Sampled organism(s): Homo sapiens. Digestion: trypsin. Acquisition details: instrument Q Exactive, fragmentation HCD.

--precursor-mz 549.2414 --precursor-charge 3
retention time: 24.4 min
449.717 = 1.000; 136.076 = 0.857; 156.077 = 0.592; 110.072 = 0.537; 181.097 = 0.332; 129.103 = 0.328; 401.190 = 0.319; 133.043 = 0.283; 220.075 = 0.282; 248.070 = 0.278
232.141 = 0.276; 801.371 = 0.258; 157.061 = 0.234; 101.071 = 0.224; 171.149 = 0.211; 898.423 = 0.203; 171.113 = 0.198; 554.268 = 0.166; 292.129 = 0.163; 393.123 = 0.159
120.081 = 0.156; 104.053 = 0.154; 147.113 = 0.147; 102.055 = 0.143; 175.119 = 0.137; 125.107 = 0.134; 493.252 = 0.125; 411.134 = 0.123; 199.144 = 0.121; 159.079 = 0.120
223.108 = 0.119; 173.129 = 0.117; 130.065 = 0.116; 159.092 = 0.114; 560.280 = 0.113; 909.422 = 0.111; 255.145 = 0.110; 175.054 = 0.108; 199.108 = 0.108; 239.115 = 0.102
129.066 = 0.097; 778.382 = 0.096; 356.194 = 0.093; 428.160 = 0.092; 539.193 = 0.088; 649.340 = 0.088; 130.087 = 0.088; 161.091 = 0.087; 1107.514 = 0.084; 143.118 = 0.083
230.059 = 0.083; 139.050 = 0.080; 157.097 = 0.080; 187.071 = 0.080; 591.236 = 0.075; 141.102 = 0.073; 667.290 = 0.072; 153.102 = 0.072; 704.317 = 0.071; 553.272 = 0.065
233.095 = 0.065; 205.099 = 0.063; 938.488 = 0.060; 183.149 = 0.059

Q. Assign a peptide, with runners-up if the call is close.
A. C[Carbamidomethyl]SYQPTMEGVHTVH - very strong, 99%

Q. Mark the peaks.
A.
| m/z | ion |
|---|---|
| 136.076 | imm Y |
| 156.077 | y1 |
| 110.072 | imm H |
| 133.043 | a1 |
| 220.075 | a2 |
| 248.070 | b2 |
| 101.071 | imm Q |
| 554.268 | y10^2+ |
| 393.123 | b3-H2O |
| 104.053 | imm M |
| 102.055 | imm E |
| 493.252 | y4 |
| 411.134 | b3 |
| 909.422 | y8 |
| 255.145 | y2 |
| 778.382 | y7 |
| 356.194 | y3 |
| 539.193 | b4 |
| 649.340 | y6 |
| 230.059 | b2-H2O |

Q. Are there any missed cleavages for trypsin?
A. No missed cleavages.